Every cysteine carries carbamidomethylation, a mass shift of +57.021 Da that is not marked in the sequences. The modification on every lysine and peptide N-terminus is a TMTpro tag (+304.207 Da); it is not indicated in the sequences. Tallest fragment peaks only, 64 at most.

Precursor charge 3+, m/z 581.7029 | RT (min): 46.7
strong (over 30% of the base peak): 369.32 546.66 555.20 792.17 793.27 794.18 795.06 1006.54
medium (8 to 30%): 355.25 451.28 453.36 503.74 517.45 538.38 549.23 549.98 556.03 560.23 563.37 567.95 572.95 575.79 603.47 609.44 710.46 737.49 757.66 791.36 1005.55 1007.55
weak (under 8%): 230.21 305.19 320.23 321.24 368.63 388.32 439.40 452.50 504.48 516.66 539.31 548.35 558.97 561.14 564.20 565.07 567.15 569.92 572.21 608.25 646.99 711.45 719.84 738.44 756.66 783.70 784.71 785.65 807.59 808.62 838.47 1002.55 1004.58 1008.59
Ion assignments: 305.19: y3^2, 369.32: b1^2, 451.28: y1, 453.36: b3^2, 503.74: y7^2, 517.45: b4^2, 538.38: y2, 539.31: y2 M+1, 567.95: b5^2, 575.79: p-H2O^3, 603.47: b6^2, 609.44: y3, 646.99: b7^2, 710.46: y4, 711.45: y4 M+1, 737.49: b1, 738.44: b1 M+1, 838.47: y5, 1006.54: y7, 1007.55: y7 M+1
Suggested sequence: KPAQTASK
Confidence in the match: 0.99
Monoisotopic mass: 1742.0872 Da
Precursor error: -0.2 ppm
Explained intensity: 30%
Bonds covered: 6 of 7
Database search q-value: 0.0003
From protein: Adenomatous polyposis coli protein (APC, P25054)
Protein's organism: Homo sapiens
Precursor neutral mass: 1742.087 Da

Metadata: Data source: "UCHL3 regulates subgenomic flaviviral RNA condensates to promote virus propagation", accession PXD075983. Source species: Homo sapiens. The sample: strain: HEK293; material: streptavidin pulldown of cell lysate; extract: biotinylated proteins (BASU proximity labelling, streptavidin enrichment); mixed conditions: ZIKV sfRNA-BoxB or control RNA motif, Zika virus or mock infection. Digestion protease: trypsin. Precursors were fragmented using CID; instrument: Q Exactive HF. Fragment tolerance: 0.5 m/z.